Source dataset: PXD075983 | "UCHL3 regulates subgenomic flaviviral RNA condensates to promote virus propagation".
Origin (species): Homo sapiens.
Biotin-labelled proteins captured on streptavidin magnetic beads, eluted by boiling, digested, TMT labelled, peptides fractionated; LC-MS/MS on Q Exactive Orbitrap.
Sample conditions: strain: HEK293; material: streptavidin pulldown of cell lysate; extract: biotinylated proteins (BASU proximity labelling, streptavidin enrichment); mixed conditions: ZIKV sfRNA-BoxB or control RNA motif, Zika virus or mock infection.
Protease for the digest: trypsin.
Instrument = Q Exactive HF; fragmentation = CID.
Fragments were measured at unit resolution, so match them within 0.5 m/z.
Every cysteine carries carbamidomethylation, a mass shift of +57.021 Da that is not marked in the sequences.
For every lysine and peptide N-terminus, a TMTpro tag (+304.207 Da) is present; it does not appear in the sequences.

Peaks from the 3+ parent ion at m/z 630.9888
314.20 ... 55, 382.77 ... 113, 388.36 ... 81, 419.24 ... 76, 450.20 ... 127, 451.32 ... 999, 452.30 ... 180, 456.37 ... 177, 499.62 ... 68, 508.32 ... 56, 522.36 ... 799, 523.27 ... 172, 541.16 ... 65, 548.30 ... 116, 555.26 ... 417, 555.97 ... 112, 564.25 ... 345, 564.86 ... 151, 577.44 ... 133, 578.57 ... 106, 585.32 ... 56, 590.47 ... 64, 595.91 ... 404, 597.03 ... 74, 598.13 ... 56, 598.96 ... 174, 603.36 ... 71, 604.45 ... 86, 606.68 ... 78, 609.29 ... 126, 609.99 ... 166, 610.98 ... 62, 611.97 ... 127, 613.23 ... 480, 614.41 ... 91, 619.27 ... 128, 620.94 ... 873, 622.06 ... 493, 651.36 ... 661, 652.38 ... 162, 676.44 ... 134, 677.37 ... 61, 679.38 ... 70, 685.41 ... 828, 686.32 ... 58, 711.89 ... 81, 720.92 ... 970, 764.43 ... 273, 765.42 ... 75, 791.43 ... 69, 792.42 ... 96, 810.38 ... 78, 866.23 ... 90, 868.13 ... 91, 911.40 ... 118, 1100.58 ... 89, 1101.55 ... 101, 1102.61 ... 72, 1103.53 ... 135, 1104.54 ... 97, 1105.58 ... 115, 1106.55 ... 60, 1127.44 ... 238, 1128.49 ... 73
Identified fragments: 451.32: y_1, 522.36: y_2, 651.36: y_3, 764.43: y_4, 419.24: b_1, 911.40: b_5, 456.37: b_5 2+, 499.62: b_6 2+, 1127.44: b_7, 620.94: b_8 2+, 685.41: b_9 2+, 720.92: b_10 2+, 611.97: b_8-H2O 2+, 676.44: b_9-H2O 2+, 711.89: b_10-H2O 2+, 382.77: y_4 2+ or b_4 2+, 555.26: b_7-H2O 2+ or y_7-H2O 2+, 564.25: y_7 2+ or b_7 2+, 619.27: b_3-NH3 or y_8-H2O 2+, 452.30: y_1 M+1, 523.27: y_2 M+1, 652.38: y_3 M+1, 765.42: y_4 M+1, 1128.49: b_7 M+1
Interpretation: NCGQM[Oxidation]SEIEAK
Posterior probability: 0.99
Theoretical neutral mass: 1889.9472 Da
Explained intensity: 63%
Backbone bonds with an ion: 7 of 10
Neutral mass: 1889.945 Da
Residues whose order the peaks leave open: C2-M5